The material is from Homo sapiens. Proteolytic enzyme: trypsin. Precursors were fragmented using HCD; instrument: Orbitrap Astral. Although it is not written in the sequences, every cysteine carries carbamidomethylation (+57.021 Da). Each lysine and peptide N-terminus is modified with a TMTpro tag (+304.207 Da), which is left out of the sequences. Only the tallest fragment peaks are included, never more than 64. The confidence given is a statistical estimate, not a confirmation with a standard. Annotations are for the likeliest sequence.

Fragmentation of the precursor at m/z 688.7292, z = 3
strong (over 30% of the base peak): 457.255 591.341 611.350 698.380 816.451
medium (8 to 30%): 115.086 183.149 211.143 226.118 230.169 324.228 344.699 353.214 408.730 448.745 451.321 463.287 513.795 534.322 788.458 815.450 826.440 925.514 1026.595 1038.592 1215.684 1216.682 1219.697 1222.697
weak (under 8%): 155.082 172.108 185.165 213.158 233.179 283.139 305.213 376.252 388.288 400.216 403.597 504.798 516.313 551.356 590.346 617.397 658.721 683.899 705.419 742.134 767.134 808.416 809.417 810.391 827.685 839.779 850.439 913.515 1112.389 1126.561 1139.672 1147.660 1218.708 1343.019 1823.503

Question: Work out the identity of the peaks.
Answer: y1 at 451.321, y2 at 611.350, y3 at 698.380, y4 at 826.440, y5 at 925.514, y6 at 1038.592, b1 at 376.252, b2 at 463.287, b3 at 534.322, b4 at 591.341, b6 at 816.451, b7 at 913.515, b8 at 1026.595, b9 at 1139.672, y4-NH3 at 809.417, b3-H2O at 516.313, a6 at 788.458, internal GP at 155.082, internal PL-CO at 183.149, internal LV-CO at 185.165, internal PL at 211.143, internal LV at 213.158, internal PQ at 226.118, internal GPQ at 283.139, internal PLL at 324.228, internal PLLVQ at 551.356, intact tag at 305.213

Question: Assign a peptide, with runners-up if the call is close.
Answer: ASAGPQPLLVQSCK (prob. 0.99)